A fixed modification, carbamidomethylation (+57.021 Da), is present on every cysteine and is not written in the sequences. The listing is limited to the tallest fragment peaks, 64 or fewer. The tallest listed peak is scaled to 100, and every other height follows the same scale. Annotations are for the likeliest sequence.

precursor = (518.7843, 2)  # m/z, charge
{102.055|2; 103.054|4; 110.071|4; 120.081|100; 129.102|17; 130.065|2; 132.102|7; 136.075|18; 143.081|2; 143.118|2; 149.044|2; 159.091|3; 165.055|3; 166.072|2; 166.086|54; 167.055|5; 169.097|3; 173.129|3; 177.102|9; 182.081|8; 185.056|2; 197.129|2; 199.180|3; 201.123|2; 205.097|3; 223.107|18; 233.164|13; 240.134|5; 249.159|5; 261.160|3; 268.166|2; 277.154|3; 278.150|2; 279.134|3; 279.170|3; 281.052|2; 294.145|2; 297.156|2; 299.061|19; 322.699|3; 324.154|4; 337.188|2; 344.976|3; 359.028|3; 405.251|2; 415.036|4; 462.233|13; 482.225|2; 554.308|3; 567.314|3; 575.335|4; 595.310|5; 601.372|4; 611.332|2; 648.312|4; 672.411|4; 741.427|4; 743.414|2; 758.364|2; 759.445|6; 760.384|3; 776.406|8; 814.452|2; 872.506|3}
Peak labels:
ion	m/z
Imm-F	120.081
internal-AA	143.081
Imm-W	159.091
y1	166.086
internal-PA	169.097
y2-H2O	205.097
y2	223.107
a2	233.164
internal-PAA	240.134
b2	261.160
y3	294.145
internal-PAAG	297.156
y5	462.233
b4	575.335
y6	648.312
y7	776.406
b7	814.452
Top candidate: FLKWPAAGF
Confidence in the match: confident, 99%
Other candidates: nothing close
Modifications: none | Chemical formula: C54H73N11O10 | Theoretical neutral mass: 1035.5542 Da | Precursor mass error: -0.1 ppm | Cleavages seen: 6 of 8 | Source protein: Bifunctional polynucleotide phosphatase/kinase (PNKP, Q96T60) | Residues: 328-336 | Organism: Homo sapiens | Order not fixed by the main ion series: F1-L2, P5-A6

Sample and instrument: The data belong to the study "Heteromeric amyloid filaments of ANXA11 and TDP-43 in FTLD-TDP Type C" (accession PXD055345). Biological source: Homo sapiens. Sample conditions: material: prefrontal cortex, sarkosyl-insoluble filament extract; clinical group: FTLD-TDP type C; extract: sarkosyl-insoluble, chymotrypsin digest; fraction: 4. Enzymatic digestion was performed using chymotrypsin. Data were collected with HCD fragmentation on Q Exactive Plus.